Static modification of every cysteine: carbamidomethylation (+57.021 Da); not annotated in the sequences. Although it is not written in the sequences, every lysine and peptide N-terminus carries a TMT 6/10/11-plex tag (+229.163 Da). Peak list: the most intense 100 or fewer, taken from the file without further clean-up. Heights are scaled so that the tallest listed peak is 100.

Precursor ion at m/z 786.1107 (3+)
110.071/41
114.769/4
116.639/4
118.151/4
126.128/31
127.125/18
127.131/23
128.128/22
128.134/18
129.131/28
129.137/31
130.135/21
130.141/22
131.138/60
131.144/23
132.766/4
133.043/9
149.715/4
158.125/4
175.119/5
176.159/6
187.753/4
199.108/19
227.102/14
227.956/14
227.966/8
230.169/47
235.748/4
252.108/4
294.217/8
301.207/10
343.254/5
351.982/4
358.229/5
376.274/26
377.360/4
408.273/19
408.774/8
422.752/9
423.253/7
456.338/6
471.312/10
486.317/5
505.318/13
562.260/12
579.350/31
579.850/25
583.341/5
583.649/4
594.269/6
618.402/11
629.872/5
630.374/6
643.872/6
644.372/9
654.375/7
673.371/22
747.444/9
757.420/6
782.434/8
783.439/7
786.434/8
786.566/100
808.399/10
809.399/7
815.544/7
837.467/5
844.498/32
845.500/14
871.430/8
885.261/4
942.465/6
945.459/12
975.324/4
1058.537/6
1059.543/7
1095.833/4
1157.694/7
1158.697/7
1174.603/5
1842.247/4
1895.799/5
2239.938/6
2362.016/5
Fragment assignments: 376.274 y1 +K, 505.318 y2 +E, 618.402 y3 +L, 747.444 y4 +E, 844.498 y5 +P, 422.752 y5^2, 294.217 b1^2 +K, 815.544 b3 +LD, 408.273 b3^2, 486.317 b5^2 +VG, 1157.694 b7 +AD, 579.350 b7^2, 643.872 b8^2 +E, 230.169 whole tag, 126.128 reporter ion, 127.125 reporter ion, 127.131 reporter ion, 128.128 reporter ion, 128.134 reporter ion, 129.131 reporter ion, 129.137 reporter ion, 130.135 reporter ion, 130.141 reporter ion, 131.138 reporter ion, 131.144 reporter ion, 408.774 b3^2 isotope, 423.253 y5^2 isotope, 579.850 b7^2 isotope, 644.372 b8^2 isotope, 845.500 y5 isotope, 1158.697 b7 isotope
Match: KLDVGADEPEPELEK [very high]
Chemical formula: C96[13C]12H177N20[15N]3O34
Calculated monoisotopic mass: 2355.3142 Da
Error: -1.7 ppm
Bonds covered: 10 of 14
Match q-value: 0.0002
Observed mass: 2355.310 Da
Residues whose order the peaks leave open: L2-D3, V4-G5, A6-D7, P9-E10

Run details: The sample was prepared from Drosophila melanogaster. Recorded for this sample: material: embryos; time: 18-24 h after egg laying; extract: anti-HA immunoprecipitation; mixed conditions: BRWD3-HA IP and Oregon-R control IP, 3 replicates each. Peptides were produced with trypsin as the protease. The spectra come from Orbitrap Fusion, and fragmentation was by HCD.